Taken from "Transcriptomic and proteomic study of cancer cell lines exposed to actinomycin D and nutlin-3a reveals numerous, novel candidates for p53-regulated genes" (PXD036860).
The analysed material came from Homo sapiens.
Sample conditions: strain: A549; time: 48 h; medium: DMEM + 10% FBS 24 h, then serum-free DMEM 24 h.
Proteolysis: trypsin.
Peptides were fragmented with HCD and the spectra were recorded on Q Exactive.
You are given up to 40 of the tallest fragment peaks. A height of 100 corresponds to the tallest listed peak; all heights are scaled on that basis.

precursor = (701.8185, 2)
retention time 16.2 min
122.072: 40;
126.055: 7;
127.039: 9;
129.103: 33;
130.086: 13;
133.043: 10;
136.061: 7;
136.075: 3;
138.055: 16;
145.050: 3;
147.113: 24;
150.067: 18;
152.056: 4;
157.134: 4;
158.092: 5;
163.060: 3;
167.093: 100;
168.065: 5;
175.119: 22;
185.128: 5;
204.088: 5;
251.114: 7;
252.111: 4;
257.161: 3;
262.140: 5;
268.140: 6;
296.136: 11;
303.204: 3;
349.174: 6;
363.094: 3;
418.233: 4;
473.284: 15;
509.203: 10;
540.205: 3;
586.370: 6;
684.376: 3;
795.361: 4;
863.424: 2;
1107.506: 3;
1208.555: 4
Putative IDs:
1. (cam)-HTEDVGVVC(cam)SDK (0.80)
2. H(cam)TEDVGVVC(cam)SDK (0.10)
Interpreted peaks for the leading candidate:
m/z 147.113: y_1
m/z 262.140: y_2
m/z 349.174: y_3
m/z 509.203: y_4
m/z 863.424: y_8
m/z 1107.506: y_10
m/z 1208.555: y_11
m/z 296.136: b_2
m/z 540.205: b_4
m/z 795.361: b_7
m/z 129.103: y_1-H2O
m/z 130.086: y_1-NH3
m/z 167.093: a_1
m/z 268.140: a_2
m/z 363.094: int C(cam)SD
m/z 133.043: imm C(cam)